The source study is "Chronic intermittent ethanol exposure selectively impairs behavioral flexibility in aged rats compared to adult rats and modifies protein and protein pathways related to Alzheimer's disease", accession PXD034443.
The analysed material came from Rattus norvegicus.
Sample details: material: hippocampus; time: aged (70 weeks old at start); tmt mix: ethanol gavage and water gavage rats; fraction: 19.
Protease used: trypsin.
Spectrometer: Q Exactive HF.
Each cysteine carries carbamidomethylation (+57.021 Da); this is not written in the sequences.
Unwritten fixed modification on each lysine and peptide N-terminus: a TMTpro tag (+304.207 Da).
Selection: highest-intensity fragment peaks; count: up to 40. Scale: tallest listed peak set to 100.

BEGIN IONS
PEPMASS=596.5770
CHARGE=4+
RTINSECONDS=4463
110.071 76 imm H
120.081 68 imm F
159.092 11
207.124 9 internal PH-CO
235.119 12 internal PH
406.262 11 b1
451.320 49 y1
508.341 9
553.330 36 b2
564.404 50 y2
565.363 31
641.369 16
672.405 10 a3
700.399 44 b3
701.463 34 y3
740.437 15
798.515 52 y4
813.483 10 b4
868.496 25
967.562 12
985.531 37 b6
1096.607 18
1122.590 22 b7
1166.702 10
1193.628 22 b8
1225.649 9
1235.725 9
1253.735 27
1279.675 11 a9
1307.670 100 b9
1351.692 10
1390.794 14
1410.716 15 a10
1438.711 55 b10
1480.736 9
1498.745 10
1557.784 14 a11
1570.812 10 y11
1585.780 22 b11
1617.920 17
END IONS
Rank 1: TFFIGDHANMFPHLK
How sure: high
Runners-up: none
Intensity explained: 75%; Source protein: UDP-N-acetylglucosamine--peptide N-acetylglucosaminyltransferase 110 kDa subunit (Ogt, P56558); Residues: 692-706; Measured neutral mass: 2382.279 Da; Specificity: one end was not made by the enzyme; Stretches of unproven order: G5-D6